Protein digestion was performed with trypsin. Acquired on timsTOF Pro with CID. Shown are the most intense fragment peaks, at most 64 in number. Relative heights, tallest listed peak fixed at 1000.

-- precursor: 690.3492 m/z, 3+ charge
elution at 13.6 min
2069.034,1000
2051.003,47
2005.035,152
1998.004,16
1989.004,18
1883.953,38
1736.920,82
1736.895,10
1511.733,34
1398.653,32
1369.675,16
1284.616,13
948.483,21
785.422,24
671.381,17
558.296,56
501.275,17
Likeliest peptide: ANM[+15.9949]PDKIISLYNIGPAASR with a sodium ion in place of a proton (+21.982 Da); the site is not settled (probable, 90%)
Peak identities:
m/z 501.275: y5
m/z 558.296: y6
m/z 671.381: y7
m/z 785.422: y8
m/z 948.483: y9
m/z 1284.616: b11
m/z 1398.653: b12
m/z 1511.733: b13
m/z 1736.920: y16
m/z 1883.953: y17
m/z 1998.004: y18
m/z 2069.034: p